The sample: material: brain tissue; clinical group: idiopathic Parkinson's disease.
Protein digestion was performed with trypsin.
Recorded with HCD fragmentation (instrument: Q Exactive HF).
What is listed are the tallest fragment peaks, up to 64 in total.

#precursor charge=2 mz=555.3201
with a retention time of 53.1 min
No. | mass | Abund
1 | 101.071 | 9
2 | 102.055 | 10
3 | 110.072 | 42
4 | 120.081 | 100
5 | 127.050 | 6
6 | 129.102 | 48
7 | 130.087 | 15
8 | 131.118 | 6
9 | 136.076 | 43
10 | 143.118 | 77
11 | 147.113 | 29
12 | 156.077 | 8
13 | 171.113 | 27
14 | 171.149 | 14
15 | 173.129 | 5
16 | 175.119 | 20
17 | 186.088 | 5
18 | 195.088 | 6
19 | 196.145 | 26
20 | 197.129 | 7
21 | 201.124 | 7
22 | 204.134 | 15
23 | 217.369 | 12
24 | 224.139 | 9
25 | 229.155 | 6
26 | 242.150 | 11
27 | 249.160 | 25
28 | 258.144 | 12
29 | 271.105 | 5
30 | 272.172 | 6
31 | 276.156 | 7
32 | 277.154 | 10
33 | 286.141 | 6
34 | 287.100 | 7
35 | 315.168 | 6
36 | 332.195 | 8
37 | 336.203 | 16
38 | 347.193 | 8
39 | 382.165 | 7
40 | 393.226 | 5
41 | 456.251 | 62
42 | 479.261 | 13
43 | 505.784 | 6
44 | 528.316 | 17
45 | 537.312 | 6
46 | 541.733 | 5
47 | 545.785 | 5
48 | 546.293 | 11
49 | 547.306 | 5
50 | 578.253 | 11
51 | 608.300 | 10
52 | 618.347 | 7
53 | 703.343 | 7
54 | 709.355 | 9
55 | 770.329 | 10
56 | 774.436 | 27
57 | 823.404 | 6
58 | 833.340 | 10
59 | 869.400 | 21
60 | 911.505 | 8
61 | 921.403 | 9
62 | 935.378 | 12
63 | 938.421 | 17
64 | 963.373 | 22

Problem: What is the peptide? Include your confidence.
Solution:
  VVHGVATVAEK: 99%

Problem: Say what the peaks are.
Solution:
102.055,E immonium
110.072,H immonium
129.102,y1-H2O+
130.087,y1-NH3+
147.113,y1+
171.149,a2+
258.144,y2-H2O+
276.156,y2+
336.203,b3+
347.193,y3+
393.226,b4+
456.251,y9++
505.784,y10++
547.306,y5+
618.347,y6+
774.436,y8+
911.505,y9+